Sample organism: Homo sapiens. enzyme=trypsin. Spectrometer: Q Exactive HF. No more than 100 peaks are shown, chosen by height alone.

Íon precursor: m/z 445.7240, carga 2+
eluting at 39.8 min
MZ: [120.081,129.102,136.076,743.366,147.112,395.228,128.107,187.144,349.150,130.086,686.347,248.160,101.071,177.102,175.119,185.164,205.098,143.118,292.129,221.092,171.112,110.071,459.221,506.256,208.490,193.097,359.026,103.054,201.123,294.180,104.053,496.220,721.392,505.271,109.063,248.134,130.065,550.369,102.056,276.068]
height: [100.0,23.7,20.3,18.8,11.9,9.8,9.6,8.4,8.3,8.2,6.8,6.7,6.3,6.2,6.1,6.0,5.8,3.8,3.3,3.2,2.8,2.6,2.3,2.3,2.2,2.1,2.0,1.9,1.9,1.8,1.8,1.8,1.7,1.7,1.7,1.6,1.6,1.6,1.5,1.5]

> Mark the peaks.
147.112 y1 +K, 248.160 y2 +T, 395.228 y3 +F, 686.347 y5 +YQ, 743.366 y6 +G, 205.098 b2 +FG, 496.220 b4 +YQ, 129.102 y1-H2O, 130.086 y1-NH3, 505.271 y4-H2O, 506.256 y4-NH3, 177.102 a2, 193.097 internal GY-CO, 221.092 internal GY, 292.129 internal YQ, 349.150 internal GYQ, 101.071 Q immonium, 120.081 F immonium, 136.076 Y immonium

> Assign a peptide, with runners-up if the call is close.
FGYQFTK
Chance of being right: 0.99

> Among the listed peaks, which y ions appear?
y1, y2, y3, y5 and y6.

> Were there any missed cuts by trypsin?
None present.

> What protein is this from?
Tropomodulin-2 (TMOD2, Q9NZR1), residues 317 to 323.